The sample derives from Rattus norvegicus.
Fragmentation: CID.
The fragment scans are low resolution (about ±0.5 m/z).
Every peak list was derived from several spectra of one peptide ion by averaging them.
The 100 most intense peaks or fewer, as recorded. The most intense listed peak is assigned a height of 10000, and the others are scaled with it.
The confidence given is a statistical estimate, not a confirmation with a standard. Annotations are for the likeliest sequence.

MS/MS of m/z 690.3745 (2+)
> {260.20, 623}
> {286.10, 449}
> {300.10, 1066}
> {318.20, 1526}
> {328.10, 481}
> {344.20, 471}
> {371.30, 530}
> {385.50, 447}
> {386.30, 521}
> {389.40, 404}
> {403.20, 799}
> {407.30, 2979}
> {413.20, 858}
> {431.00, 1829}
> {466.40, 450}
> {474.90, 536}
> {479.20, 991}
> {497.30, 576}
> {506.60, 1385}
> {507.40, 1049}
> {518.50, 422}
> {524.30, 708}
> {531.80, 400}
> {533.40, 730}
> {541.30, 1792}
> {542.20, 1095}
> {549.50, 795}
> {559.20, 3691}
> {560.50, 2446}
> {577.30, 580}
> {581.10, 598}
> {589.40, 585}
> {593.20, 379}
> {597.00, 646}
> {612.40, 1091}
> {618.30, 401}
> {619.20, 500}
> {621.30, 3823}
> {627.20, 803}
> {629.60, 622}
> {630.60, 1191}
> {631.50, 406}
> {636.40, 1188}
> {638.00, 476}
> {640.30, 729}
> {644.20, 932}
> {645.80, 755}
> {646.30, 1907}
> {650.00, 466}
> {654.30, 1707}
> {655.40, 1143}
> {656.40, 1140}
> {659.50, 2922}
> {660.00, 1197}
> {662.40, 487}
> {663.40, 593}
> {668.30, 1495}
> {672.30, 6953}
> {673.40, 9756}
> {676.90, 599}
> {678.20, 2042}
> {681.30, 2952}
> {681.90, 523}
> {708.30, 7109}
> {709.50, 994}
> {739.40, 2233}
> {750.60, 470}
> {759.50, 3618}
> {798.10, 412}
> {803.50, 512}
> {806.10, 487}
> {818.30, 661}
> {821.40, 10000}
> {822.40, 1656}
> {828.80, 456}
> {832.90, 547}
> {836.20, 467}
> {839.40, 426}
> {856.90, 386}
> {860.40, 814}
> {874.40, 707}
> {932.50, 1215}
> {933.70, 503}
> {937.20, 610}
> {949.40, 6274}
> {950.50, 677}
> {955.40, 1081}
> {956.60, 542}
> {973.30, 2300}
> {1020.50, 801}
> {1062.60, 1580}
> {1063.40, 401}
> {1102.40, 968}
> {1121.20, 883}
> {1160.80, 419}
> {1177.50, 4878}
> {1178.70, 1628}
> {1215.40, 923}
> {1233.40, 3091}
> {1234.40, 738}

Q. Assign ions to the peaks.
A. 260.20 = y2 | 300.10 = b3-H2O | 318.20 = b3 | 403.20 = a4 | 407.30 = y3 | 413.20 = b4-H2O | 431.00 = b4 | 541.30 = b5-H2O | 559.20 = b5 | 621.30 = y5 | 654.30 = b6-H2O | 672.30 = b6 | 681.30 = parent-H2O^2 | 708.30 = y6 | 759.50 = b7 | 803.50 = y7-H2O | 821.40 = y7 | 822.40 = y7 iso1 | 874.40 = b8 | 932.50 = y8-NH3 | 949.40 = y8 | 950.50 = y8 iso1 | 955.40 = b9-H2O | 956.60 = b9-H2O iso1 | 973.30 = b9 | 1062.60 = y9 | 1063.40 = y9 iso1 | 1102.40 = b10-H2O | 1177.50 = y10 | 1178.70 = y10 iso1 | 1233.40 = b11 | 1234.40 = b11 iso1

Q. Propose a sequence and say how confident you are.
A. TTDLQLSDVFLK (prob. 0.99)

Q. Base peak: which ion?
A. At m/z 821.40 the ion is y7, which denotes the last 7 residues (LSDVFLK), charge 1+.

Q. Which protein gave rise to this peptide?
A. Complement component C6 (C6, Q811M5), residues 329 to 340.

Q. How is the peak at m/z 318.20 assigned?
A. The peak at m/z 318.20 is b3: the first 3 residues (TTD), charge 1+.

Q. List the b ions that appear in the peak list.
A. b3, b4, b5, b6, b7, b8, b9 and b11.